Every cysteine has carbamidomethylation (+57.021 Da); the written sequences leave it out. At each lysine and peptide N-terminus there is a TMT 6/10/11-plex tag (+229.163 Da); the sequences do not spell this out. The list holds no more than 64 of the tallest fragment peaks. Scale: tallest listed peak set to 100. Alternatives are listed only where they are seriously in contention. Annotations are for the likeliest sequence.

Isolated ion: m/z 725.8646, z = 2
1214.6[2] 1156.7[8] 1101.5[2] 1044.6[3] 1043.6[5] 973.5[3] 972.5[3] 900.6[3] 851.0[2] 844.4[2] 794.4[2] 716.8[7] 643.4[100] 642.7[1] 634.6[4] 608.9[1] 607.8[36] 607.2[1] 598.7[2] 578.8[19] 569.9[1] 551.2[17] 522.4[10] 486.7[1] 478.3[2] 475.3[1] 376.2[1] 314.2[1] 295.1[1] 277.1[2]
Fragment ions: 478.3 y5, 844.4 b6, 973.5 b7 +E, 1044.6 b8 +A, 1101.5 b9 +G, 1214.6 b10 +L, 716.8 precursor-H2O++
Call: SDDSPLEAGLAF
Conf.: high, 90%
Other possibilities: n/a
Modified residues: only the fixed ones | Elemental formula: C61[13C]4H100N13[15N]O23 | Calculated monoisotopic mass: 1449.7190 Da | Precursor mass error: -3.0 ppm | Explained intensity: 8% | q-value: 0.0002 | From protein: Sarcosine dehydrogenase, mitochondrial (Sardh, Q64380) | Species: Rattus norvegicus | Measured neutral mass: 1449.715 Da

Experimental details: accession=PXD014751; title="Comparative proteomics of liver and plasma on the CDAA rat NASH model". The sample is from Rattus norvegicus. Experimental condition: strain: Han Wistar (RjHan:WI); time: 12 weeks on diet; diet: CDAA and CSAA animals mixed in one TMT plex. Protease for the digest: trypsin. Note that the data were acquired on Orbitrap Fusion Lumos with CID fragmentation. Fragment tolerance: 0.5 m/z.